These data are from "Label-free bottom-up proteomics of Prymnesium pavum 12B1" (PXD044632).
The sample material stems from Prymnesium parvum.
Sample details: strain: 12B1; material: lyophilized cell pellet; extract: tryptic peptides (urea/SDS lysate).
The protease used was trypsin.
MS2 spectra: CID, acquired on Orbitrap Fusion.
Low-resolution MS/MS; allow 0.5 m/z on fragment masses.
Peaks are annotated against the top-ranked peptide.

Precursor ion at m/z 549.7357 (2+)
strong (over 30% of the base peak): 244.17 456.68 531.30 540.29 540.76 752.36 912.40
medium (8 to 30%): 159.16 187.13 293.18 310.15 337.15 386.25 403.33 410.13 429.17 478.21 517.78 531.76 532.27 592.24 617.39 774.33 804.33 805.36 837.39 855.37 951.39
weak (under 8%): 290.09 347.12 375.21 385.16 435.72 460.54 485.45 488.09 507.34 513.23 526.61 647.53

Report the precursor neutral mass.
In daltons, 1097.457, from (m/z − 1.00728) × 2.

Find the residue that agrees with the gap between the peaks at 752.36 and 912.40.
The gap comes to 160.04. The residue that fits is cysteine (C) with carbamidomethylation, residue mass 160.03.

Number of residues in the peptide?
The peptide has 10 residues.

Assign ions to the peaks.
244.17 (y2 +PK); 429.17 (y5 +GGA); 592.24 (y6 +Y); 752.36 (y7 +C(cam)); 912.40 (y8 +C(cam)); 456.68 (y8^2); 187.13 (b2 +SV); 347.12 (b3 +C(cam)); 507.34 (b4 +C(cam)); 855.37 (b8); 837.39 (b8-H2O); 159.16 (a2); 540.29 (prec-H2O^2)

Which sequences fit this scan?
SVC(cam)C(cam)YGGAPK (confidence 99%)

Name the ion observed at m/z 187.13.
m/z 187.13 = b2; the first 2 residues (SV), charge 1+.